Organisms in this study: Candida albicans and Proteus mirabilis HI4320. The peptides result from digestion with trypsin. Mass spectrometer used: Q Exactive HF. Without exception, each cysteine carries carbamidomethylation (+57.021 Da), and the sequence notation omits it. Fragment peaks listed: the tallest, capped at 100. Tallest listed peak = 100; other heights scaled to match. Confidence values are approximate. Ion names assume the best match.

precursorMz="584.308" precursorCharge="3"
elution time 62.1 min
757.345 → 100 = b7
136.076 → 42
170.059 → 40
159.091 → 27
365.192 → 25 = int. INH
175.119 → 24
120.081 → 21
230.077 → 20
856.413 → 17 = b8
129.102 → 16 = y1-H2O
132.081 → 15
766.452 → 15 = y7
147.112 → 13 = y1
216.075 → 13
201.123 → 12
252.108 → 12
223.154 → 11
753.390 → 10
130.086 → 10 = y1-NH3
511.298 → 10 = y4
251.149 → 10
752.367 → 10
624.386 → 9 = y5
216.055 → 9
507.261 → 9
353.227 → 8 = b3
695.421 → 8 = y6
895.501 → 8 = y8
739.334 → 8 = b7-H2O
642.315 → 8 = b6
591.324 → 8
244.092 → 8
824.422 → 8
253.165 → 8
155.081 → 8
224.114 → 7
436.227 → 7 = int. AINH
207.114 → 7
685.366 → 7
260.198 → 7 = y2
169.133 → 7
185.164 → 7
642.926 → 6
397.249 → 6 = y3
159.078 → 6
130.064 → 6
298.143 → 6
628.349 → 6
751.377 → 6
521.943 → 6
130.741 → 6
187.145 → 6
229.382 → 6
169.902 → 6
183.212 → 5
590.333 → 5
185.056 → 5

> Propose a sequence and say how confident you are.
RPVSSDDVEAAINHIK (0.99)

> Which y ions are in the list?
y1, y2, y3, y4, y5, y6, y7 and y8.